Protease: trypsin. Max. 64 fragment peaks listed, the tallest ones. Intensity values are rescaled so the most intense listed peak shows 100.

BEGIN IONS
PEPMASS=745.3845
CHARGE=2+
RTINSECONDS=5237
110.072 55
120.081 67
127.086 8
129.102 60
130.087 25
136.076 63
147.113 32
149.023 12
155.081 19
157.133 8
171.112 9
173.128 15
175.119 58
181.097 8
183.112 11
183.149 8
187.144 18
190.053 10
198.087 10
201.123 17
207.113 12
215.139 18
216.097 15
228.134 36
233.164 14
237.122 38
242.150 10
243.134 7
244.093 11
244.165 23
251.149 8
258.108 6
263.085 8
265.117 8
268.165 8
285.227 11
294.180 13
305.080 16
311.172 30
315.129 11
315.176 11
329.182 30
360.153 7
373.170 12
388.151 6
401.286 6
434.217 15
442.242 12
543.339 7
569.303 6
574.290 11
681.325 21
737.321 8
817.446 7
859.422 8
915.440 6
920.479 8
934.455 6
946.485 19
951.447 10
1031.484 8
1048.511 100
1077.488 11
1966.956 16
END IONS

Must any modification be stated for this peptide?
Yes (carbamidomethylation on C11).

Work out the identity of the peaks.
{"y1": 175.119, "y3": 434.217, "y6": 737.321, "y8": 951.447, "y9": 1048.511, "b2": 228.134, "b3": 329.182, "y9-NH3": 1031.484, "b3-H2O": 311.172}

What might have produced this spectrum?
* INTLPTITSDC[Carbamidomethyl]VR | 99%

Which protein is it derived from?
Ge1_WD40 domain-containing protein (A0A3Q0KLN6), residues 1100 to 1112.

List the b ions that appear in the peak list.
b2 and b3.

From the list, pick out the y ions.
y1, y3, y6, y8 and y9.

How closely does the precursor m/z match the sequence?
Referenced to the computed m/z of 745.3876, the error is -4.1 ppm.